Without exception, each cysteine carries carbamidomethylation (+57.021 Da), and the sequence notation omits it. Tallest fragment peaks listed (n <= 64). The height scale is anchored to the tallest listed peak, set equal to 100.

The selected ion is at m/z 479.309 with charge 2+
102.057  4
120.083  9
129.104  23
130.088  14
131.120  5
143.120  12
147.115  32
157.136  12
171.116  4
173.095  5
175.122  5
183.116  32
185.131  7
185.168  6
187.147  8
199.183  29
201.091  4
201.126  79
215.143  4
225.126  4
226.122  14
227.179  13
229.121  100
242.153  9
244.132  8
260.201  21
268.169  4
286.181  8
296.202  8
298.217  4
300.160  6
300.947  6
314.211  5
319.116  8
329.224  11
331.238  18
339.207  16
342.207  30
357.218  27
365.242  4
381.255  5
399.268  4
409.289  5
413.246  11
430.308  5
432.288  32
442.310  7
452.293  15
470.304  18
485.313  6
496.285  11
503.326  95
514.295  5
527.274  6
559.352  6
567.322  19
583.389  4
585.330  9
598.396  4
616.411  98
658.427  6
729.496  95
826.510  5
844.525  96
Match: IDIIATAIK
Probability: 95%
Not ruled out: none in contention
Backbone bonds with an ion: 8 of 8
Peak annotations:
y(1)-H2O 129.104
y(1)-NH3 130.088
y(1) 147.115
internal IA-CO 157.136
internal AT 173.095
internal IA 185.131
internal II-CO 199.183
a(2) 201.126
internal ATA-H2O 226.122
internal II 227.179
b(2) 229.121
internal ATA 244.132
y(2) 260.201
internal IAT-H2O 268.169
internal IAT 286.181
internal IIA 298.217
a(3) 314.211
y(3) 331.238
b(3) 342.207
internal IATA 357.218
internal IIAT 399.268
internal DIIA 413.246
y(4) 432.288
prec-H2O^2+ 470.304
y(5)-H2O 485.313
y(5) 503.326
y(6)-H2O 598.396
y(6) 616.411
y(7) 729.496
y(8)-H2O 826.510
y(8) 844.525

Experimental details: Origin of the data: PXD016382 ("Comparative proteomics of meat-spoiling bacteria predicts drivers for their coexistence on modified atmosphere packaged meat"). Digestion of the proteins employed trypsin. Measured on Q Exactive HF-X (HCD).